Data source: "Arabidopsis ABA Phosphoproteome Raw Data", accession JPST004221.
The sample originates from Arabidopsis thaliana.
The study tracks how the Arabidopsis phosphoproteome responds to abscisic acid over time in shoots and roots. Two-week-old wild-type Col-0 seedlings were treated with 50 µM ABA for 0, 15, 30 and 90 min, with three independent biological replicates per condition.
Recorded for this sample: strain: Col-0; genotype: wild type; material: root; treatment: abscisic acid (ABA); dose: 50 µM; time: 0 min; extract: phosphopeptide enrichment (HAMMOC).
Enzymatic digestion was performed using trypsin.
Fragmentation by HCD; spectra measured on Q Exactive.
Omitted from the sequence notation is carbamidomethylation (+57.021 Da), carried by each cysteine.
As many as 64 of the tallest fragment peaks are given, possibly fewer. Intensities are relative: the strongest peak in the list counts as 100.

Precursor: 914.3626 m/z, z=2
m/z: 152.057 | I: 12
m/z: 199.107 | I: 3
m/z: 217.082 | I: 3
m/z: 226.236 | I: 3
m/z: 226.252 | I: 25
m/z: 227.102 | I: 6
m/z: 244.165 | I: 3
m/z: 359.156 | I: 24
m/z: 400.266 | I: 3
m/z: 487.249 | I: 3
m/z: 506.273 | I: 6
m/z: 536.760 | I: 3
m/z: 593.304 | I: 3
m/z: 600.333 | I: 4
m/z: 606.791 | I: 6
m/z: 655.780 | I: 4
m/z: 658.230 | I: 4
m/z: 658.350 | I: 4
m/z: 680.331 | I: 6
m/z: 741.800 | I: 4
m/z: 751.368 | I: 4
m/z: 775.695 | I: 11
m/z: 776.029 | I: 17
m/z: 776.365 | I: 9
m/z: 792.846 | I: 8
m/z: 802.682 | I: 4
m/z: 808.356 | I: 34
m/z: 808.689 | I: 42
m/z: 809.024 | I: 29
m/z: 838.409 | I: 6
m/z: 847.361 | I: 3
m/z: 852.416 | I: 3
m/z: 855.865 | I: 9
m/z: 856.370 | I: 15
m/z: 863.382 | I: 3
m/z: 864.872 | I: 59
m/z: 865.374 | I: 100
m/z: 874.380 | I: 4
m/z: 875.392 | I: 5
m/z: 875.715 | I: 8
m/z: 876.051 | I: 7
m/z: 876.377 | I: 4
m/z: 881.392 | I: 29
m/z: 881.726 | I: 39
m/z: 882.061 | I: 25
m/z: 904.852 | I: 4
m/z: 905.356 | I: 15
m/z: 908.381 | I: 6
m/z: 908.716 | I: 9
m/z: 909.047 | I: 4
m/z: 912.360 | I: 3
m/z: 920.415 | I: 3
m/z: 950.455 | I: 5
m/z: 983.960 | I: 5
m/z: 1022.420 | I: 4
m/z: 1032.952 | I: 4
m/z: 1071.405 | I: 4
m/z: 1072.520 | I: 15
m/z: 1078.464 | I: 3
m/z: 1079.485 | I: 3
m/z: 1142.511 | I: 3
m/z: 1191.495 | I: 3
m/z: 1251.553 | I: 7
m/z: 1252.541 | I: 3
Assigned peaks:
mz,ion
506.27,y4
593.30,y5 +S
751.37,y7 +SA
838.41,y8 +S
1072.52,y10 +PH
536.76,y10(2+)
655.78,y12(2+) +GT[+79.9663]
741.80,y14(2+) +GD
217.08,b2 +SE
606.79,y12-H3PO4(2+)
658.23,b7-H3PO4
865.37,p-H3PO4(2+)
905.36,p-H2O(2+)
Matches:
1. SEEGDGT[+79.9663]PHSSASPFSR (prob. 0.98)
PTMs: phosphorylation on T7
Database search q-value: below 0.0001
Measured neutral mass: 1826.711 Da
Residues the ladder does not order: S1-E2, G4-D5, G6-T7, P8-H9, S11-A12, P14-R17